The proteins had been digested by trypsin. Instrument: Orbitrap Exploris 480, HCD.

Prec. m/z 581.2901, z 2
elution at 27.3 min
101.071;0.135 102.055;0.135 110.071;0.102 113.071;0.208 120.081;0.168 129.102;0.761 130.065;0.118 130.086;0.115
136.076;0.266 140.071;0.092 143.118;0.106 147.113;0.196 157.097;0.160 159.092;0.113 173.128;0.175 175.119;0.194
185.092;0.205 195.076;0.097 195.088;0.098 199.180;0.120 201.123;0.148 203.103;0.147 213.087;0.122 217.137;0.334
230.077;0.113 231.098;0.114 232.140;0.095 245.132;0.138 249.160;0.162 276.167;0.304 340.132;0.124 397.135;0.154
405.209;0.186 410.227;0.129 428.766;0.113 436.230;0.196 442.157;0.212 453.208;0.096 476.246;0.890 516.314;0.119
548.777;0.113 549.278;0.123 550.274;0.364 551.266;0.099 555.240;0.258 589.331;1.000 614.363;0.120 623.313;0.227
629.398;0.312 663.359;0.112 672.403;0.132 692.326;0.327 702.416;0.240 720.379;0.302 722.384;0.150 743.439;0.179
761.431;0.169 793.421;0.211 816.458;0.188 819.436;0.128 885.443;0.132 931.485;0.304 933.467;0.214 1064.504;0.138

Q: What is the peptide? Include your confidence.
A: ETDNLLAETR
Est. probability: 99%

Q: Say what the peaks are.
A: y5 = 589.33, y4 = 476.25, y2 = 276.17, y8 = 931.49, b5-H2O = 555.24, y6 = 702.42, b4-H2O = 442.16, y1 = 175.12, y7 = 816.46, y3 = 405.21, a2 = 203.10, a1 = 102.06, b2-H2O = 213.09, b2 = 231.10

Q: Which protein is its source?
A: Amidohydrolase (ScoT_31970, A0AA37C0C7, Streptomyces albidoflavus), residues 262 to 271; it is shared, with other genes numbering 3.

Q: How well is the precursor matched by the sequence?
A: By calculation the m/z is 581.2909, which means an error of -1.4 ppm.

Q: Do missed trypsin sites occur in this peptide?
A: No missed sites.